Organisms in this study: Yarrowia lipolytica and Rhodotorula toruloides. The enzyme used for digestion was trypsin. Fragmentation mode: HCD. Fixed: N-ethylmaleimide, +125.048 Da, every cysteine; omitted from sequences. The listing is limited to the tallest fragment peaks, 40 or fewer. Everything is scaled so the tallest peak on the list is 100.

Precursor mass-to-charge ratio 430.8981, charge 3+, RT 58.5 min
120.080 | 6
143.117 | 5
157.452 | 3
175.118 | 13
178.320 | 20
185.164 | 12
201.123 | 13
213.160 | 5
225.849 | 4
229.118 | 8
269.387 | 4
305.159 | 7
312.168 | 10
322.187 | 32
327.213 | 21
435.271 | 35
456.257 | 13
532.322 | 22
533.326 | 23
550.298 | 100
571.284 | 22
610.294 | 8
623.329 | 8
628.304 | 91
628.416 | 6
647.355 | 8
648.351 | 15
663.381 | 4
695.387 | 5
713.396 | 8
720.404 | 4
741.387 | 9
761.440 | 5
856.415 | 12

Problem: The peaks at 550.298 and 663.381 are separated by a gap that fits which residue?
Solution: The spacing comes out at 113.083. That corresponds to leucine or isoleucine (L/I), residue mass 113.084.

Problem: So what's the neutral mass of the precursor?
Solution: Applying (m/z − 1.00728) × 3 yields 1289.672 Da.

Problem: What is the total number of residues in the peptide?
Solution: Length: 11 residues.

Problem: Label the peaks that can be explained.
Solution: {"y1": 175.118, "y2": 322.187, "y3": 435.271, "y4": 550.298, "y5": 663.381, "y6": 720.404, "b3": 327.213, "b4": 456.257, "b5": 571.284, "b6": 628.304, "b7": 741.387, "b8": 856.415, "y2-NH3": 305.159, "b6-H2O": 610.294, "a7": 713.396, "VE-CO internal": 201.123, "VE internal": 229.118, "immonium F": 120.080}

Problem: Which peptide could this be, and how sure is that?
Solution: RAVEN[+0.9840]GLDIFR - 99%

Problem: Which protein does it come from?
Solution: Pyruvate carboxylase (RHTO0S_04e00980g, A0A061ANB3, Rhodotorula toruloides), residues 676 to 686 (not unique: other genes encoding it, 2).